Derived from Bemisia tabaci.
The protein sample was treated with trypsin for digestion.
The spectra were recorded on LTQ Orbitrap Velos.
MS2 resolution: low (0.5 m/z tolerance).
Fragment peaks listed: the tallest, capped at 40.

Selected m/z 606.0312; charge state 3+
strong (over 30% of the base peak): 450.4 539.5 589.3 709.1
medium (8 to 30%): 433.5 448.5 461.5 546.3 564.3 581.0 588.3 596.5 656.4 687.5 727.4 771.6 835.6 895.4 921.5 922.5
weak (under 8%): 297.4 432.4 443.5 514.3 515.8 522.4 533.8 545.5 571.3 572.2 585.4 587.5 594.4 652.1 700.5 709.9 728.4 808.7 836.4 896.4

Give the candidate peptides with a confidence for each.
AEAKPKPAKPAAAAAPAKK
Probability correct: 0.99
Could also be: none close

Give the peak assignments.
514.3 [y5], 585.4 [y6 +A], 656.4 [y7 +A], 727.4 [y8 +A], 895.4 [y10 +PA], 448.5 [y10²⁺], 596.5 [y13²⁺ +PAK], 709.1 [y15²⁺ +PK], 808.7 [y17²⁺ +AK], 539.5 [y17³⁺], 921.5 [b9], 461.5 [b9²⁺], 545.5 [b11²⁺ +PA], 581.0 [b12²⁺ +A], 687.5 [b15²⁺ +AAA], 771.6 [b17²⁺ +PA], 835.6 [b18²⁺ +K], 728.4 [y8+i], 896.4 [y10+i], 922.5 [b9+i]

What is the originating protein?
Uncharacterized protein (BEMITA_LOCUS6289, A0A9P0ABS0), residues 39 to 57.

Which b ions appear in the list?
b9, b11, b12, b15, b17 and b18.